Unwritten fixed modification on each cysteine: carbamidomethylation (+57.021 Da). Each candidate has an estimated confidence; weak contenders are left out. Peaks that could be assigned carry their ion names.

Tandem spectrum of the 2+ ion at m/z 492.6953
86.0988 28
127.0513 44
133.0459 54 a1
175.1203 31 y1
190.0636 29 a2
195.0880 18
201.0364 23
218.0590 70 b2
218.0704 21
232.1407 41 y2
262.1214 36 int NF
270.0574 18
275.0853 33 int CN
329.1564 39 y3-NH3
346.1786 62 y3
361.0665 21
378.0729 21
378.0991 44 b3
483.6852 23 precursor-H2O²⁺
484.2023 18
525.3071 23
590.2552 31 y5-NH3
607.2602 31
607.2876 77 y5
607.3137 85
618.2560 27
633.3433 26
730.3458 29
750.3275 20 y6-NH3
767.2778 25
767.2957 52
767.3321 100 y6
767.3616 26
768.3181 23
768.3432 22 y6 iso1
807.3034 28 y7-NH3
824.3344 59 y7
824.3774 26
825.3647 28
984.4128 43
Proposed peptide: CGCNFNGR
Reliability: secure, 99%
Chemical formula: C37H57N15O13S2
Share of listed intensity explained: 55%
Cleavages seen: 6 of 7
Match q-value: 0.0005
Neutral mass: 983.376 Da
Residues whose order the peaks leave open: N4-F5

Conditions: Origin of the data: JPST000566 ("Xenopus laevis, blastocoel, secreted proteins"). Sample: Xenopus laevis. Proteins were cut into peptides with trypsin.